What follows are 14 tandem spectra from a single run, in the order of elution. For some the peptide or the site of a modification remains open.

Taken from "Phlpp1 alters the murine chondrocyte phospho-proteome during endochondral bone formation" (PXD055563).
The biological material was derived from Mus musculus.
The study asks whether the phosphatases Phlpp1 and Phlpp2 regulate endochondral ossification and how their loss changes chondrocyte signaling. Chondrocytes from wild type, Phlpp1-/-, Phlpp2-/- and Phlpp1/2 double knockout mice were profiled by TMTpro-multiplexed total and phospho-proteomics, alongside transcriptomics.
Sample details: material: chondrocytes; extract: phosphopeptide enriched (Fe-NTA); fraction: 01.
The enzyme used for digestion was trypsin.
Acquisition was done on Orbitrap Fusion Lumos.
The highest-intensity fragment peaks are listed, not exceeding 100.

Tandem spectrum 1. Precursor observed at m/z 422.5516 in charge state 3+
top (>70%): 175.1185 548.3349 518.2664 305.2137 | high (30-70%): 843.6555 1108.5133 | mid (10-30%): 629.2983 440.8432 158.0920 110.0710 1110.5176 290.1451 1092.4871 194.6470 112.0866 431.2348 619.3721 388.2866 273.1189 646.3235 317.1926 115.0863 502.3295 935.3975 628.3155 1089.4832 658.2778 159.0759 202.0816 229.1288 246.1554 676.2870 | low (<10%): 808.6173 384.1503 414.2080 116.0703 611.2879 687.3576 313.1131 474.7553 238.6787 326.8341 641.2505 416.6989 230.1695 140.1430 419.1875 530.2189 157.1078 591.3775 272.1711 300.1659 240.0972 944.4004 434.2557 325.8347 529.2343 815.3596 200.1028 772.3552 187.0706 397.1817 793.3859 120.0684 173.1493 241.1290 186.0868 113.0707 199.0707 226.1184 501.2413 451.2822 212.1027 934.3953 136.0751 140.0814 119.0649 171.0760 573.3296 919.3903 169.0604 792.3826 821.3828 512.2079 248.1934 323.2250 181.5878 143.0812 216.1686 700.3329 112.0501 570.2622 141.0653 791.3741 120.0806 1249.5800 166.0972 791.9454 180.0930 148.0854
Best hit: (tmtpro)-EREQEDR
Posterior probability: 0.85
Close rivals: something unlisted - 0.15
Chemical formula: C44[13C]7H85N15[15N]2O20 | Mass error: -0.2 ppm | Matched intensity: 27%
Peak assignments:
- y1, 175.1185
- y2, 290.1451
- y3, 419.1875
- y5, 676.2870
- y6 2+, 416.6989
- b1, 434.2557
- y1-H2O, 157.1078
- y1-NH3, 158.0920
- y2-NH3, 273.1189
- y4-H2O, 529.2343
- y4-NH3, 530.2189
- y5-H2O, 658.2778
- y6-NH3, 815.3596
- b2-NH3, 573.3296
- imm(R-NH3), 112.0866
- intact tag, 305.2137

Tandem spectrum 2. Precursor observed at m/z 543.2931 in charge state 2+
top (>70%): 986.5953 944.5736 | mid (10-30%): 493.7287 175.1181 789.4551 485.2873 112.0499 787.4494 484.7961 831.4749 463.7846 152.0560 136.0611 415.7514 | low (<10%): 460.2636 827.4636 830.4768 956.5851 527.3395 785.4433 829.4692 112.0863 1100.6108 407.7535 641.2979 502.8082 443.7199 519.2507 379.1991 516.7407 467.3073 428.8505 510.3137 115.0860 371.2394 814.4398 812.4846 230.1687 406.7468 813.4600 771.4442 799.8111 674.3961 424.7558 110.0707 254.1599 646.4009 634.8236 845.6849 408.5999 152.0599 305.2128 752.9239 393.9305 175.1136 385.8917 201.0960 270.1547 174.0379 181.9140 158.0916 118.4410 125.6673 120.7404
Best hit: unidentified

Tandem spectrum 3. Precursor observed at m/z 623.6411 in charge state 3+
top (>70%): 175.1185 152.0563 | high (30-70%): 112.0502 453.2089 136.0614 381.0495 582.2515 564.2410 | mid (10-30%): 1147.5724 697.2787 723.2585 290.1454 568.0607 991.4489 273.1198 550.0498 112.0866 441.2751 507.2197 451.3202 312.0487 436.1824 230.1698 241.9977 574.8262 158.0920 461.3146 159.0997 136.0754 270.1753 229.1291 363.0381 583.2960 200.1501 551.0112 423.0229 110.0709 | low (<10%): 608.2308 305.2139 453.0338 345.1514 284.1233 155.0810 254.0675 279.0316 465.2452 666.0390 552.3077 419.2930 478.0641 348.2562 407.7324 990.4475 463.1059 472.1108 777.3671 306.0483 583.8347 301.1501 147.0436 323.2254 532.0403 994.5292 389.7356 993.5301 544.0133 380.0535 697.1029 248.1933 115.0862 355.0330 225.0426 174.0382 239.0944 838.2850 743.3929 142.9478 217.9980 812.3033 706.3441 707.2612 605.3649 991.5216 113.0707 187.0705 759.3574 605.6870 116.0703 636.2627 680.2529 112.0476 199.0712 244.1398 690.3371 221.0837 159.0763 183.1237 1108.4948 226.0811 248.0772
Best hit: no reliable match

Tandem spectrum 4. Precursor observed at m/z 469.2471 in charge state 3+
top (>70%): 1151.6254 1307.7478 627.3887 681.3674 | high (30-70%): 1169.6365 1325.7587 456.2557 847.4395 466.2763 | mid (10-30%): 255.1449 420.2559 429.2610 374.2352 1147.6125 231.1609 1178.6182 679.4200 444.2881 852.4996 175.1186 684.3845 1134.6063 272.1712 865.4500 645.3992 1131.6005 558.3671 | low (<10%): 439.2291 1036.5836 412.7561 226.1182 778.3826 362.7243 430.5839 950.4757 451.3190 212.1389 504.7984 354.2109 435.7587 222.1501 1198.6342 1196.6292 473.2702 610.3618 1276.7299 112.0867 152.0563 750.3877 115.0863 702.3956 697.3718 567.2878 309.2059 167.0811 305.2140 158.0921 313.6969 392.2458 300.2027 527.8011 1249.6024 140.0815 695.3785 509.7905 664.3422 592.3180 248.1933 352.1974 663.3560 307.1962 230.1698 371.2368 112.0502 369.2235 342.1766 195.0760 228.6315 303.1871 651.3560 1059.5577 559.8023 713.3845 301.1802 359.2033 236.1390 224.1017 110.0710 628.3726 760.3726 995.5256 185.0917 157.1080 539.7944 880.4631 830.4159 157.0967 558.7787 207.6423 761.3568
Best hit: unassigned

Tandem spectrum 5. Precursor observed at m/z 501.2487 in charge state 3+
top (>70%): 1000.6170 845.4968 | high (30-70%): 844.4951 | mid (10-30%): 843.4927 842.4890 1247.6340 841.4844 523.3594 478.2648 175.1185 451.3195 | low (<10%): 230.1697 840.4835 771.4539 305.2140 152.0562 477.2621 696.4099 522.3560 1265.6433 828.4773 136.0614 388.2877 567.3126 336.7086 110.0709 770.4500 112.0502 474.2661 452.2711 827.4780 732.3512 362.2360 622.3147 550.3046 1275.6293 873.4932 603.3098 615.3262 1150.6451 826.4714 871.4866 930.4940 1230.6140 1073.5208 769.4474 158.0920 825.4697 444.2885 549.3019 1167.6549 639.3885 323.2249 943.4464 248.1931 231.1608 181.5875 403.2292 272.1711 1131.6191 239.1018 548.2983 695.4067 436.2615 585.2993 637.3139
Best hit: (tmtpro)-RQT(ph)EEAIDR
Posterior probability: 0.90
Chemical formula: C52[13C]7H102N17[15N]2O24P | Mass error: -1.0 ppm | Matched intensity: 8%
Peak assignments:
- y1, 175.1185
- y3, 403.2292
- y4, 474.2661
- y5, 603.3098
- y6, 732.3512
- b1 2+, 231.1608
- y1-NH3, 158.0920
- y5-H2O, 585.2993
- y8-H3PO4, 943.4464
- b3-H3PO4 2+, 336.7086
- b5-H3PO4, 930.4940
- b8-H3PO4 2+, 615.3262
- intact tag, 305.2140

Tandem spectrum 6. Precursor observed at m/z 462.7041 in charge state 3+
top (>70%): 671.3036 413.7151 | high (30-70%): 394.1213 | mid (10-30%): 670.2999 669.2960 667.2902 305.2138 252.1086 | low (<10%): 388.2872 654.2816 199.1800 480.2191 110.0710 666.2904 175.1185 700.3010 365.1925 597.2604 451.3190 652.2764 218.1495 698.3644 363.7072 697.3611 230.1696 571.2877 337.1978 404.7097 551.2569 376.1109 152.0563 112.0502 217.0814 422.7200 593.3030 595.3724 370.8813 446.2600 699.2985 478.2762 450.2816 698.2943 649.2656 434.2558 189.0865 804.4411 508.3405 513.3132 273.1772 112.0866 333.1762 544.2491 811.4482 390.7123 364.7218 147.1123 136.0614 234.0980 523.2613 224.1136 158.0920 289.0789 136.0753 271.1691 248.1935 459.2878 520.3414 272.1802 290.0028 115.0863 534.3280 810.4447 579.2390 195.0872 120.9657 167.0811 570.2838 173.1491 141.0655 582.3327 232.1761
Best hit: no confident match

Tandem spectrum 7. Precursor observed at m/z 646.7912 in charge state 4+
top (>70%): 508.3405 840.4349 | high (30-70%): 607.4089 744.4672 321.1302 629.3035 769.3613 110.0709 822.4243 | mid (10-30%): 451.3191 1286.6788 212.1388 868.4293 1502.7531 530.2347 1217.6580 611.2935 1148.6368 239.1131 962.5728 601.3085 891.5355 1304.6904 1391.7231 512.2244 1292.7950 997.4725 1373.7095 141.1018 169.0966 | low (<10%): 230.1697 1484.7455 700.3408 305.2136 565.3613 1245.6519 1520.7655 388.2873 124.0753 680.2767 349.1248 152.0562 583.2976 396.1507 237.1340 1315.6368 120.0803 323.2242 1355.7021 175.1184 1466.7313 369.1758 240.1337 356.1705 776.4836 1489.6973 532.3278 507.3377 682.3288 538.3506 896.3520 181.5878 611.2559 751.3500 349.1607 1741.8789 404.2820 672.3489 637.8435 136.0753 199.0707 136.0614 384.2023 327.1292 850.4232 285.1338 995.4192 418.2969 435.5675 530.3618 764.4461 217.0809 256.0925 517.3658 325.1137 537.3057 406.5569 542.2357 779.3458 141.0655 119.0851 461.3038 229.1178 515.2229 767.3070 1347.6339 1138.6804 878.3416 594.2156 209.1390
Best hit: unassigned

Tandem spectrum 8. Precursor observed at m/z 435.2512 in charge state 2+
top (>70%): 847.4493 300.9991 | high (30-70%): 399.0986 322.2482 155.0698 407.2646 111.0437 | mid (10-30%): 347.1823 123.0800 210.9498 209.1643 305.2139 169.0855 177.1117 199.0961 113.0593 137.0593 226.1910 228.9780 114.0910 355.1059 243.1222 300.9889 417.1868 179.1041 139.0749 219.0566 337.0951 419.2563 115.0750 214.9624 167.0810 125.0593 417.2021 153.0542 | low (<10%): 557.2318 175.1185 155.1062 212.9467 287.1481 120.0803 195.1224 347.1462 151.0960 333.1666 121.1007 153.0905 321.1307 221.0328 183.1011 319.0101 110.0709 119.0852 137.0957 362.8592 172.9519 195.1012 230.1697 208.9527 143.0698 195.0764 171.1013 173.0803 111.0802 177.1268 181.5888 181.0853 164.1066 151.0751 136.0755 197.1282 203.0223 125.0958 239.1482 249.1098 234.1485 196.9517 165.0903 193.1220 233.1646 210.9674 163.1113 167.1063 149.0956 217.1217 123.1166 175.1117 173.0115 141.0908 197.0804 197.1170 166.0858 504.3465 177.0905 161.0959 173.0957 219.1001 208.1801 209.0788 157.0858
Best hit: no confident match

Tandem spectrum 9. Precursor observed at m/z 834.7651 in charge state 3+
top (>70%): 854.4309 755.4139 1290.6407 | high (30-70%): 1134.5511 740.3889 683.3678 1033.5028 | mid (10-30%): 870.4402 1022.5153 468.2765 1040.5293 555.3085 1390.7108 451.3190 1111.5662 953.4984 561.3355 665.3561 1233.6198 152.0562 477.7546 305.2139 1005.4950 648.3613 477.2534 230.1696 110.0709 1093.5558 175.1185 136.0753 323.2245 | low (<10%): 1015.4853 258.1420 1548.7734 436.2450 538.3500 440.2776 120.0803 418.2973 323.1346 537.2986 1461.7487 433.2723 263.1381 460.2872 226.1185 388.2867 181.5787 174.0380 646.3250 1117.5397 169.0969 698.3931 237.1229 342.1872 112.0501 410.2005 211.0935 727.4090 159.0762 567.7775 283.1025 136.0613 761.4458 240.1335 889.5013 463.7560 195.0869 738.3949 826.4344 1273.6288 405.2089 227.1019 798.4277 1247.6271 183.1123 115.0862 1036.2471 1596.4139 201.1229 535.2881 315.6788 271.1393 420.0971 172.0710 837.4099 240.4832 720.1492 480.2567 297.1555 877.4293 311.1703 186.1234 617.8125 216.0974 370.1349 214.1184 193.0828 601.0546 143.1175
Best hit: no reliable match

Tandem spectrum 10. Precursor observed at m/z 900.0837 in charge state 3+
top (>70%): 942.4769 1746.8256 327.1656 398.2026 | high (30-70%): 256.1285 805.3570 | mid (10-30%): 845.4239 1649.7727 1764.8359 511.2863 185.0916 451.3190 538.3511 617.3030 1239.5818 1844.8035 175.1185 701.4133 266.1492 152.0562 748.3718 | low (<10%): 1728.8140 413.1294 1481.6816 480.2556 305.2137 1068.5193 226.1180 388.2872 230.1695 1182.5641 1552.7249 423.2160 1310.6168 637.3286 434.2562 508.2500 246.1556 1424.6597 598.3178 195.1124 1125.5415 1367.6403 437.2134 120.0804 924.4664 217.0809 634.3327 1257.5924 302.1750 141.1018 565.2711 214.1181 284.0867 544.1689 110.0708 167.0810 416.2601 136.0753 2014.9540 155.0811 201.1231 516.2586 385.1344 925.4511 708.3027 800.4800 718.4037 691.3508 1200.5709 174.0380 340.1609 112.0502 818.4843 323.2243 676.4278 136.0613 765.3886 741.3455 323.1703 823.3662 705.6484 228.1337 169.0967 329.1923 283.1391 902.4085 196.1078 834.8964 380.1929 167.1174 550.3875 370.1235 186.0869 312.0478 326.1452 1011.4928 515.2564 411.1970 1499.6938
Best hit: unassigned

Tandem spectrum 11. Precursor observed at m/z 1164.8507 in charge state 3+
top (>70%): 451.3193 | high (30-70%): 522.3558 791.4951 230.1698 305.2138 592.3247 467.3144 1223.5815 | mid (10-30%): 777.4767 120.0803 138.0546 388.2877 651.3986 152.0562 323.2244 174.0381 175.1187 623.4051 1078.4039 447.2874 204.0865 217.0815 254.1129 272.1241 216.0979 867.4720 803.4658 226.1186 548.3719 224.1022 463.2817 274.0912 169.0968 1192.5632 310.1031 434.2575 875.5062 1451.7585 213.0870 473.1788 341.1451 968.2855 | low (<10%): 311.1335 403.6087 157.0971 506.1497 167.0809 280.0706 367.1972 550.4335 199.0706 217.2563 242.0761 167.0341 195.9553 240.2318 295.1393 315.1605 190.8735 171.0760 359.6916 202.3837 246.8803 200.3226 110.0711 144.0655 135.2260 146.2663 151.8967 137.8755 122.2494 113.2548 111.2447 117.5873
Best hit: no peptide assigned

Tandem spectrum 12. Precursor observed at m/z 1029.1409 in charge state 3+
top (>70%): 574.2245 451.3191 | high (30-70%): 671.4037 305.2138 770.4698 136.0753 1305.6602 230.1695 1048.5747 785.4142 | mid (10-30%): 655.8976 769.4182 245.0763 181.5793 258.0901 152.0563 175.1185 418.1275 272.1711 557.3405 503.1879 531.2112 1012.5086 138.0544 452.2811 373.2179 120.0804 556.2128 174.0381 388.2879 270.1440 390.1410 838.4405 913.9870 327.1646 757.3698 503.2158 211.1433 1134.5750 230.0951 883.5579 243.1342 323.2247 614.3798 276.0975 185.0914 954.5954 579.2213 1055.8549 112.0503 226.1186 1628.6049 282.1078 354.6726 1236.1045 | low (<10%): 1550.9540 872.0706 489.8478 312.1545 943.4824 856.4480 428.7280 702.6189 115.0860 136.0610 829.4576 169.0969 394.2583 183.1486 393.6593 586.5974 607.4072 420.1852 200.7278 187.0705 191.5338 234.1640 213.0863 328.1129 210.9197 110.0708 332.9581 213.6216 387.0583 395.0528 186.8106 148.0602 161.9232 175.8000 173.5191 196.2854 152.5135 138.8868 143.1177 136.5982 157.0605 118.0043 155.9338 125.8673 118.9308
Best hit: (tmtpro)-FFGEASSMTEGYAPC(cam)PLS(ph)PDLATPR
Posterior probability: 0.90
Chemical formula: C127[13C]7H203N30[15N]2O45PS2 | Mass error: +2.4 ppm | Matched intensity: 26%
Peak assignments:
- y1, 175.1185
- y2, 272.1711
- y3, 373.2179
- y5, 557.3405
- y7, 769.4182
- b1, 452.2811
- b4, 785.4142
- b5, 856.4480
- b6, 943.4824
- y10-H3PO4, 1048.5747
- y12-H3PO4, 1305.6602
- b5-H2O, 838.4405
- b7-H2O, 1012.5086
- int. ATP, 270.1440
- imm(F), 120.0804
- imm(Y), 136.0753
- intact tag, 305.2138

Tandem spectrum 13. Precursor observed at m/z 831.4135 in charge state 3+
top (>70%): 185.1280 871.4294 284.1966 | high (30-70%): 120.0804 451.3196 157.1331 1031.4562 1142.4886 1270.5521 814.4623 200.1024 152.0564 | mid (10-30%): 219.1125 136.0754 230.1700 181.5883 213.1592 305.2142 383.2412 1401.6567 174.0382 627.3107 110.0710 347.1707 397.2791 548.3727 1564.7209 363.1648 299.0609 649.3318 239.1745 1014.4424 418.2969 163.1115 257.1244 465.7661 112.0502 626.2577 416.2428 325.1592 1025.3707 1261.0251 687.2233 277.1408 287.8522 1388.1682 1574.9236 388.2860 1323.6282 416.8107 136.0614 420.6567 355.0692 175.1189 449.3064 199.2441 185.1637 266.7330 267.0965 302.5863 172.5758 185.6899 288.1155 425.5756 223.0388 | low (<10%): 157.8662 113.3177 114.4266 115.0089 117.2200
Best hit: unknown

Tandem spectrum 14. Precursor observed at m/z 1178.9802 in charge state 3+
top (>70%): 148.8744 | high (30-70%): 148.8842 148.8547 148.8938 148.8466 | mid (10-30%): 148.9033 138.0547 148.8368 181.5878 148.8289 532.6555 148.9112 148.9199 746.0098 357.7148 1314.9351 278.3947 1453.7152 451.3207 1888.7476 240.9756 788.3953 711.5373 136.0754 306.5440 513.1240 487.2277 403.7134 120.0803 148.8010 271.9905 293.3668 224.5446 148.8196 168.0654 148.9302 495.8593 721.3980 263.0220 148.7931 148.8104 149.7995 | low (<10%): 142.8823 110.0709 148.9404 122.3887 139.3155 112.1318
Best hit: no peptide assigned